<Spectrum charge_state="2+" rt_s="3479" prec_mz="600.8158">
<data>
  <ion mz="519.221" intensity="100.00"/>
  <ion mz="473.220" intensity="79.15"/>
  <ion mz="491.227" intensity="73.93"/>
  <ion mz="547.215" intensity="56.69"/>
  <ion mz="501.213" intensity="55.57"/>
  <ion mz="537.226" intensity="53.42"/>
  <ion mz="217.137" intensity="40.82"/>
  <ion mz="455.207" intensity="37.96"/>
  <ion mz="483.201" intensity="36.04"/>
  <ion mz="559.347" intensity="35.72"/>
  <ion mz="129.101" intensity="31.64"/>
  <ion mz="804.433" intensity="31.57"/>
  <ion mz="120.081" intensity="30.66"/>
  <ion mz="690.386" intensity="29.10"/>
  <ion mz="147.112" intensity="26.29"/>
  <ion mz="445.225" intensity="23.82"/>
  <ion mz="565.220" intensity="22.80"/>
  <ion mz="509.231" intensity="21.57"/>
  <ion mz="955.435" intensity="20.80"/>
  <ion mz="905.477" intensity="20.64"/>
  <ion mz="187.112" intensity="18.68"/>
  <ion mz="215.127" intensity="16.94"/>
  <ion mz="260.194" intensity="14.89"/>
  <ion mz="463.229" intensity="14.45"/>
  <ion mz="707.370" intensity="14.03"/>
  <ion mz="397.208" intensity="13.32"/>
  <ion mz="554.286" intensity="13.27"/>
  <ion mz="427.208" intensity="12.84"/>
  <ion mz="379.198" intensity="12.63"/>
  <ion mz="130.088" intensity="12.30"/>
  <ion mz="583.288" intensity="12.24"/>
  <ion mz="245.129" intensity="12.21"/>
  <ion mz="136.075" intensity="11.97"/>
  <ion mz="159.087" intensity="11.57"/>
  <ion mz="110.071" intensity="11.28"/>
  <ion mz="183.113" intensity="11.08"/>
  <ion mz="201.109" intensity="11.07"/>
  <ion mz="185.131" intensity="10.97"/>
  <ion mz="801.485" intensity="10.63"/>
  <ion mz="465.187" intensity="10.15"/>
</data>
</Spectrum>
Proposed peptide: [Gln->pyro-Glu]-QALTNMGEILK - 0.99
Chemical formula: C52H89N13O17S
Mass error: -4.1 ppm
Share of listed intensity explained: 21%
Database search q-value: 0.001
Stretches of unproven order: Q1-L3, G7-I9
Ion assignments:
ion	m/z
y1-H2O	129.101
y1-NH3	130.088
y1	147.112
y2	260.194
b4-H2O	379.198
b4	397.208
y5	559.347
y6	690.386
y7	804.433
y8	905.477

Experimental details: Enzyme used for proteolysis: trypsin.